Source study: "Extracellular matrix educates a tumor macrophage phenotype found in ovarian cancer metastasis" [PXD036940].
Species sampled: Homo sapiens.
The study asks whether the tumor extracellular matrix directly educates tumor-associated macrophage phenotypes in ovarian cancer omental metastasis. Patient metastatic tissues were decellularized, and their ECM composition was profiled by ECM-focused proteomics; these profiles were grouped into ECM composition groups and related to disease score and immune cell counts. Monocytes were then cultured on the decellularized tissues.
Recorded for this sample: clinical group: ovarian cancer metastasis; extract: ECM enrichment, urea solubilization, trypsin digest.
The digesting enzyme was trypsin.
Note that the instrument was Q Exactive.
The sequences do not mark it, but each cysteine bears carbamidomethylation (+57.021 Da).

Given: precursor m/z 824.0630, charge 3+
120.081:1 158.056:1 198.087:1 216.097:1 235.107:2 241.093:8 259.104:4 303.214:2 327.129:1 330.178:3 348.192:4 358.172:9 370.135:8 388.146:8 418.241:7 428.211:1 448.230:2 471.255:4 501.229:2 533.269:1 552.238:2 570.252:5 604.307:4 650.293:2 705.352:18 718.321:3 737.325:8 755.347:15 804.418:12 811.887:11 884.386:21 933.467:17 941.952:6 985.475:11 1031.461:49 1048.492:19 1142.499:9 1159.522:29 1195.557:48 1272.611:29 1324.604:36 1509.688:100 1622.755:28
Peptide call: [Carbamyl]-NTEISFILGQEFDEVTADDRK
Conf.: strong, 90%
Mass error: +0.5 ppm
Intensity explained: 78%
Bonds covered: 17 of 20
Organism: Homo sapiens
Order not shown by the fragments: F6-I7, G9-Q10, R20-K21
Fragment ions: 303.214 y(2); 418.241 y(3); 533.269 y(4); 604.307 y(5); 705.352 y(6); 804.418 y(7); 933.467 y(8); 1048.492 y(9); 1195.557 y(10); 1324.604 y(11); 1509.688 y(13); 755.347 y(13)++; 1622.755 y(14); 811.887 y(14)++; 941.952 y(16)++; 985.475 y(17)++; 158.056 b(1); 259.104 b(2); 388.146 b(3); 501.229 b(4); 1031.461 y(9)-NH3; 718.321 y(12)-NH3++; 241.093 b(2)-H2O; 370.135 b(3)-H2O; 570.252 b(5)-H2O; 235.107 internal-SF; 330.178 internal-ISF-H2O; 348.192 internal-ISF; 428.211 internal-LGQE; 120.081 imm F